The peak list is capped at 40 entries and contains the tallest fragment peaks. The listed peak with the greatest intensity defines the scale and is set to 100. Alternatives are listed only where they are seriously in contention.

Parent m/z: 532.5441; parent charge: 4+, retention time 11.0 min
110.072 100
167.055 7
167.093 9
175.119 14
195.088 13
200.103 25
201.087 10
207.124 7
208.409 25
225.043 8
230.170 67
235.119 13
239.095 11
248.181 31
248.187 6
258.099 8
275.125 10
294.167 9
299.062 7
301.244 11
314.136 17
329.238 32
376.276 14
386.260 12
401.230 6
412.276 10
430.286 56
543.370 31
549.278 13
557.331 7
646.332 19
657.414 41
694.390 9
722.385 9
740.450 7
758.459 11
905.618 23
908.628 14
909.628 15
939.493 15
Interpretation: (+229.16)-VTLNTVGHHHRPPPHQA
Estimated confidence: 99%
Also possible: none close
PTMs: a TMT 6/10/11-plex tag on the N-terminus
Elemental formula: C91[13C]4H148N31[15N]O24
Calculated monoisotopic mass: 2126.1449 Da
Explained intensity: 68%
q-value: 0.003
Cleavage: one end was not made by the enzyme
Interpreted peaks:
ion	m/z
imm(H)	110.072
whole tag	230.170
b2	430.286
b4	657.414
b1	329.238
b3	543.370
y2-H2O	200.103
y6	646.332
y8	939.493
int PH	235.119
int GH	195.088
y5	549.278
b5	758.459
a1	301.244
y2-NH3	201.087
int HH	275.125
b2-H2O	412.276
int GH-CO	167.093
int HR	294.167
int PH-CO	207.124
b5-H2O	740.450

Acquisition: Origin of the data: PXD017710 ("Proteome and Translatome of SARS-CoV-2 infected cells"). Sampled organism(s): Homo sapiens. The sample: run type: fraction series; material: cells; fraction: 8. enzyme=trypsin. Tandem mass spectra were obtained on Q Exactive HF by means of HCD fragmentation.